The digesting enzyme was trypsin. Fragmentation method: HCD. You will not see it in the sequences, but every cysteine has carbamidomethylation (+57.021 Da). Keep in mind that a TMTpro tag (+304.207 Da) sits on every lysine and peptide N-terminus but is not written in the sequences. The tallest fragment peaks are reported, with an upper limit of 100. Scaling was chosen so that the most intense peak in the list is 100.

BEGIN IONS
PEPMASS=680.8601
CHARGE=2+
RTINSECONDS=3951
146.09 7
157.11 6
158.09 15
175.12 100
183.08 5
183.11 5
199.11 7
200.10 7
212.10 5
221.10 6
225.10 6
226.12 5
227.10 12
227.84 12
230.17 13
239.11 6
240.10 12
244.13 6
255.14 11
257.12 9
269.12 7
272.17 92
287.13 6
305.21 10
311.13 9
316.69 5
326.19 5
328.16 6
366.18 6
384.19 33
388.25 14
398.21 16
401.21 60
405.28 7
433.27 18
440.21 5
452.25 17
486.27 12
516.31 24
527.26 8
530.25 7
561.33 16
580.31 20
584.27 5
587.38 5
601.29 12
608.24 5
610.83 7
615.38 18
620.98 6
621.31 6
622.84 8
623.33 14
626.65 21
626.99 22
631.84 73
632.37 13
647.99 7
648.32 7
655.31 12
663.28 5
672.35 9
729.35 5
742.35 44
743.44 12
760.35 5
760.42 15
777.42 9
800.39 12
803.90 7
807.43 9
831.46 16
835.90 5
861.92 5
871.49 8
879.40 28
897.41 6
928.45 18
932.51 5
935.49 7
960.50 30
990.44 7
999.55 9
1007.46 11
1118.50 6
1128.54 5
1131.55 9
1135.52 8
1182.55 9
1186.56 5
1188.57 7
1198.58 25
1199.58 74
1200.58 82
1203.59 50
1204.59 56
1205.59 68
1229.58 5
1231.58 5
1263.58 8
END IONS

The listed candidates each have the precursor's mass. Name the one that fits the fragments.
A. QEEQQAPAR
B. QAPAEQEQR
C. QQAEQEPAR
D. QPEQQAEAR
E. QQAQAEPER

E; QQAQAEPER. Matched b and y fragment ions: 3 for A, 4 for B, 7 for C, 3 for D and 13 for E.

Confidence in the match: 99%
Peaks accounted for: 157.11 y1-H2O+, 158.09 y1-NH3+, 175.12 y1+, 287.13 y2-NH3+, 305.21 tag ion, 328.16 int QAQ, 384.19 y3-NH3+, 401.21 y3+, 405.28 a1+, 433.27 b1+, 530.25 y4+, 561.33 b2+, 584.27 y5-NH3+, 601.29 y5+, 632.37 b3+, 672.35 p-NH3++, 729.35 y6+, 760.42 b4+, 800.39 y7+, 831.46 b5+, 928.45 y8+, 932.51 a6+, 960.50 b6+